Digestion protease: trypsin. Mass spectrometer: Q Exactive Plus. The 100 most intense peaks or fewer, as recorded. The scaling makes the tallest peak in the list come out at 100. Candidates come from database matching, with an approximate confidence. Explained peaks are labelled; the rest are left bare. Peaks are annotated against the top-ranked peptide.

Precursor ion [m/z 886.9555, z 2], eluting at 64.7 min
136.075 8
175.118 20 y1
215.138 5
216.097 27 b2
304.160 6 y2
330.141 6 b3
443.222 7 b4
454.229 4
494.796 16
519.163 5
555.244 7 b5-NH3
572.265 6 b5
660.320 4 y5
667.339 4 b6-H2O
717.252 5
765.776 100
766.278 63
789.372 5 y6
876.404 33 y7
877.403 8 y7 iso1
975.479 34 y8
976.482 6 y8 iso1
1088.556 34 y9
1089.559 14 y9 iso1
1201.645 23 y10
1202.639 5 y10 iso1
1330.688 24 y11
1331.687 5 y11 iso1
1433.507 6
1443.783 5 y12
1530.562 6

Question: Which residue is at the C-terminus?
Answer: R = arginine.

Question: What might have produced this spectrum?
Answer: NTNLEILVSELNEER
How sure: very high
Other contenders: none

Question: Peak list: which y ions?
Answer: y1, y2, y5, y6, y7, y8, y9, y10, y11 and y12.

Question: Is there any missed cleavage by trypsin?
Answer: No, none.

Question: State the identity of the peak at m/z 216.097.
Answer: The peak at m/z 216.097 comes from b2, that is, the first 2 residues (NT), charge 1+.